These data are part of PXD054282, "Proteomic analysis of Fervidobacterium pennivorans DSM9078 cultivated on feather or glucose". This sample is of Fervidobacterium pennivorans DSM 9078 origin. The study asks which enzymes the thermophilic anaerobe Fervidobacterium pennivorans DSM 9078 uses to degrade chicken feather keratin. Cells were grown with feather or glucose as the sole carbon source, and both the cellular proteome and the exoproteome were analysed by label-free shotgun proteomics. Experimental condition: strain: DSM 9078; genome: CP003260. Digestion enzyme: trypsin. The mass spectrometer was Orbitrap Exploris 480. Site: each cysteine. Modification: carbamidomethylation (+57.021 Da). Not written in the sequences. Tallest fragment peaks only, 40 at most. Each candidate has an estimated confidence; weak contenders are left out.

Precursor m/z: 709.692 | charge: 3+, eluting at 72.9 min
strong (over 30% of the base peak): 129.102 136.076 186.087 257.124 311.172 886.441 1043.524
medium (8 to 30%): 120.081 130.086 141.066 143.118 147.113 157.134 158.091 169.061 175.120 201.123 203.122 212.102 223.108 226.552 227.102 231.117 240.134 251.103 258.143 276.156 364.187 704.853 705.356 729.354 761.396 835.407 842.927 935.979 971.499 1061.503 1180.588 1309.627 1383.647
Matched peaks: {"147.113": "y(1) +K", "276.156": "y(2) +E", "1043.524": "y(9)", "1180.588": "y(10) +H", "1309.627": "y(11) +E", "704.853": "y(12)^2 +V", "761.396": "y(13)^2 +L", "842.927": "y(14)^2 +Y", "886.441": "y(15)^2 +S", "935.979": "y(16)^2 +V", "971.499": "y(17)^2 +A", "186.087": "b(2) +AN", "257.124": "b(3) +A", "129.102": "y(1)-18", "130.086": "y(1)-17", "258.143": "y(2)-18", "169.061": "b(2)-17", "158.091": "a(2)", "223.108": "SY-28 internal", "227.102": "PE internal", "251.103": "SY internal", "364.187": "SYL internal", "136.076": "immonium Y", "705.356": "y(12)^2 isotope"}
Candidate peptides:
* ANAVSYLVEHPEIADEIEK (confidence 0.99)
PTMs: none | Theoretical neutral mass: 2126.0532 Da | Intensity explained: 70% | Protein match: Protein RecA (recA, H9UDW4) | Organism: Fervidobacterium pennivorans | Precursor neutral mass: 2126.054 Da